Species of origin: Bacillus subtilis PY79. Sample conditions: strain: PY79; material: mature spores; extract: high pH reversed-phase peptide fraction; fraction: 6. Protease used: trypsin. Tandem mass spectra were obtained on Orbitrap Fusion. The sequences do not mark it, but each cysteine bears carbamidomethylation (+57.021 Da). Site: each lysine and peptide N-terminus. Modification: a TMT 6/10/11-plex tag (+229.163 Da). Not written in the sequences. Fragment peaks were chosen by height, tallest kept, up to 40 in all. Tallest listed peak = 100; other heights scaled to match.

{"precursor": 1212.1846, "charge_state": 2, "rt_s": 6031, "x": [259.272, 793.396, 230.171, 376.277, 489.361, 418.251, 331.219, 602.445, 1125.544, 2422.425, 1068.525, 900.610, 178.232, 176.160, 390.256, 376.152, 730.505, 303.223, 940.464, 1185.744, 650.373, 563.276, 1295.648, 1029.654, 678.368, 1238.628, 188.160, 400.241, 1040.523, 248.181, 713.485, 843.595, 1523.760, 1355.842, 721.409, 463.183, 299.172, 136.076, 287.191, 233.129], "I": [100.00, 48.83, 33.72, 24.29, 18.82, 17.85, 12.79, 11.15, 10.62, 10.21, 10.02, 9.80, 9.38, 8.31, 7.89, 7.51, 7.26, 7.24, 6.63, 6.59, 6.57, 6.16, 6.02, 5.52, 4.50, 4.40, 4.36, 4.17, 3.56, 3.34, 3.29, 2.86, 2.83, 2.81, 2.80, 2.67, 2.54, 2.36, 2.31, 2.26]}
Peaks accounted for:
m/z 136.076: imm(Y)
m/z 230.171: intact tag
m/z 299.172: internal QGL
m/z 303.223: a1
m/z 331.219: b1
m/z 376.152: internal PYD
m/z 376.277: y1
m/z 390.256: a2
m/z 400.241: b2-H2O
m/z 418.251: b2
m/z 463.183: internal SPYD
m/z 489.361: y2
m/z 602.445: y3
m/z 650.373: a4
m/z 678.368: b4
m/z 713.485: y4-NH3
m/z 730.505: y4
m/z 793.396: b5
m/z 843.595: y5
m/z 900.610: y6
m/z 940.464: b6
m/z 1029.654: y7
m/z 1040.523: a7
m/z 1068.525: b7
m/z 1125.544: b8
m/z 1185.744: y9
m/z 1238.628: b9
m/z 1295.648: b10
m/z 1355.842: y11
m/z 1523.760: b12
Peptide call: TSPYDFQGLGVEGLQILK - 0.99
PTMs: only the fixed ones; Formula: C106[13C]8H181N23[15N]2O32; Calculated monoisotopic mass: 2422.3514 Da; Error: +1.4 ppm; Intensity explained: 66%; Protein match: Protein AroA(G) (aroA, P39912); Taxon: Bacillus subtilis